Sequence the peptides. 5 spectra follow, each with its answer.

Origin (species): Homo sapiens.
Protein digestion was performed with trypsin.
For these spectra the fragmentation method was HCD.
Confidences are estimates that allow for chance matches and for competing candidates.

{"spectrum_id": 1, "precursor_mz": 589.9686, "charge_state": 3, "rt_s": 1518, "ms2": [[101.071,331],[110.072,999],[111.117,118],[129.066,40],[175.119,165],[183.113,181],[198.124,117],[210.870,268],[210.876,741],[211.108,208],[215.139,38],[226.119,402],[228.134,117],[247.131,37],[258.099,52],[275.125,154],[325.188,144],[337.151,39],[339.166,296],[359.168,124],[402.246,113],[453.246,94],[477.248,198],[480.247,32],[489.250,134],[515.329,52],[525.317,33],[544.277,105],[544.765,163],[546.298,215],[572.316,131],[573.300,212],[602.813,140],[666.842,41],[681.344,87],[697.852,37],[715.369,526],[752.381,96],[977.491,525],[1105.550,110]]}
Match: [-17.0265]-QVQPQVQPQAHSQGPR 0.99
PTMs: cyclisation to pyroglutamate on the N-terminus
Bond coverage: 9 of 15
Fragment ions: 101.071 imm. Q, 110.072 imm. H, 175.119 y1, 183.113 a2, 198.124 int(QP-CO), 211.108 b2, 226.119 int(QP), 228.134 int(VQ), 325.188 int(VQP), 339.166 b3, 453.246 int(VQPQ), 477.248 y13+++, 480.247 y9-H2O++, 489.250 y9++, 544.765 y10-NH3++, 602.813 y11++, 666.842 y12++, 681.344 y6, 715.369 y13++, 752.381 y7, 977.491 y9, 1105.550 y10

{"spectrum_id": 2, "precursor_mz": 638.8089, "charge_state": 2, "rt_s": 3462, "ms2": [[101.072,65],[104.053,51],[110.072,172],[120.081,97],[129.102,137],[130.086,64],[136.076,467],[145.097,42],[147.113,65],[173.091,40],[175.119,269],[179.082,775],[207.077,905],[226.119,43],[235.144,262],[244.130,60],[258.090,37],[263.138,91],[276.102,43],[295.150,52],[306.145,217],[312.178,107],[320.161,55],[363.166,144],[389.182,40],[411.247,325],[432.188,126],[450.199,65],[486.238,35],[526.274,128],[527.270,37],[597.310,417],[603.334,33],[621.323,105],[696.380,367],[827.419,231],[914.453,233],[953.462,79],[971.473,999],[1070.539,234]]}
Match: [+43.0058]-YVGSMVADVHR 0.99
PTMs: carbamylation on the N-terminus
Bond coverage: 10 of 10
Fragment ions: 104.053 imm. M, 110.072 imm. H, 136.076 imm. Y, 175.119 y1, 179.082 a1, 207.077 b1, 226.119 int(VGS-H2O), 244.130 int(VGS), 258.090 int(GSM-H2O), 276.102 int(GSM), 295.150 y2-NH3, 306.145 b2, 312.178 y2, 363.166 b3, 411.247 y3, 432.188 b4-H2O, 450.199 b4, 486.238 y9++, 526.274 y4, 597.310 y5, 696.380 y6, 827.419 y7, 914.453 y8, 953.462 y9-H2O, 971.473 y9, 1070.539 y10

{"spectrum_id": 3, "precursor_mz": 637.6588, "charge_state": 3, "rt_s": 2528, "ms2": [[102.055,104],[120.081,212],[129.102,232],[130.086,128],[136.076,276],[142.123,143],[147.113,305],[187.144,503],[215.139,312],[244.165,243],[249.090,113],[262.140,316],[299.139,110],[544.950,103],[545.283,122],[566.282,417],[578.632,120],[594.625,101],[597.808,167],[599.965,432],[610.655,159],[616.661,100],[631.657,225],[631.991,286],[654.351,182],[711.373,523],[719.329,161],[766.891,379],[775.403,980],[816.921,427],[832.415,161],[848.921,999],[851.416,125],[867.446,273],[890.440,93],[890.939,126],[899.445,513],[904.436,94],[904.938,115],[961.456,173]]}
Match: LTM[+15.9949]QNLNDRLASYLDK 0.85; or ITM[+15.9949]QNLNDRLASYLDK 0.15
Leucine and isoleucine cannot be told apart here.
PTMs: oxidation on M3
Bond coverage: 8 of 15
Fragment ions (first sequence): 129.102 y1-H2O, 130.086 y1-NH3, 136.076 imm. Y, 147.113 y1, 187.144 a2, 215.139 b2, 249.090 int(TM[+15.9949]), 262.140 y2, 566.282 y14+++, 597.808 y10++, 599.965 y15+++, 631.657 precursor-H2O+++, 631.991 precursor-H2O+++ iso1, 654.351 y11++, 711.373 y12++, 766.891 y13-NH3++, 775.403 y13++, 816.921 y14-CH4SO++, 848.921 y14++, 867.446 y15-CH4SO++, 890.440 y15-H2O++, 890.939 y15-H2O++ iso1, 899.445 y15++

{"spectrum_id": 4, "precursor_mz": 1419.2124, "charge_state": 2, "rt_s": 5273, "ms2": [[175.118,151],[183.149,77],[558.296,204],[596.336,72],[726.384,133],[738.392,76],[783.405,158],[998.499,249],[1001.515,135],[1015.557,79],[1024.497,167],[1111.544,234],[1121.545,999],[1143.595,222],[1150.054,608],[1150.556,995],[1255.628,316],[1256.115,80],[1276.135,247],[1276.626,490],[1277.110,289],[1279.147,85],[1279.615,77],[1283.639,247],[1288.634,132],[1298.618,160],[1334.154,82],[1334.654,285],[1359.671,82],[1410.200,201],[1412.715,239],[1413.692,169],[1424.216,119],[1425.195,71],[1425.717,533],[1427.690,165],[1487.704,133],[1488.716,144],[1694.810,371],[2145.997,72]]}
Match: GLTGPIGPPGPAGAPGDKGESGPSGPAGPTGAR 0.90
PTMs: none
Bond coverage: 13 of 32
Fragment ions: 175.118 y1, 558.296 y6, 596.336 b7, 726.384 y8, 783.405 y9, 1015.557 b12, 1024.497 y12, 1111.544 y13, 1121.545 y26++, 1143.595 b14, 1150.054 y27++, 1150.556 y27++ iso1, 1279.615 y15-H2O, 1283.639 y30++, 1334.154 y31++, 1410.200 precursor-H2O++, 1412.715 b17, 1425.717 y16, 1694.810 y19

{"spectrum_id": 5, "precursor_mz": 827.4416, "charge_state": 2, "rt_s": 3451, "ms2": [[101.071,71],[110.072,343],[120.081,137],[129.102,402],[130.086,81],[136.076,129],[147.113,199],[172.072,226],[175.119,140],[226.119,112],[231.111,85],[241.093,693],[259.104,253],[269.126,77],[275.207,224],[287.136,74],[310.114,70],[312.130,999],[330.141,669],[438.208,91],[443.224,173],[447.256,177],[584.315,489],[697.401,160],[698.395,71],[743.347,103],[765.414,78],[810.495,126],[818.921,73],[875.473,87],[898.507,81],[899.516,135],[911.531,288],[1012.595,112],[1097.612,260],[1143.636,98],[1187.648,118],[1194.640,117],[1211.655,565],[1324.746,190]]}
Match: [+43.0058]-GASAINWTLIHGDKK 0.99
PTMs: carbamylation on the N-terminus
Bond coverage: 11 of 14
Fragment ions: 110.072 imm. H, 129.102 y1-H2O, 130.086 y1-NH3, 147.113 y1, 172.072 b2, 231.111 a3, 241.093 b3-H2O, 259.104 b3, 275.207 y2, 310.114 int(HGD), 312.130 b4-H2O, 330.141 b4, 438.208 int(HGDK), 443.224 b5, 447.256 y4, 584.315 y5, 697.401 y6, 698.395 y12++, 743.347 b7, 818.921 precursor-NH3++, 911.531 y8, 1097.612 y9, 1211.655 y10, 1324.746 y11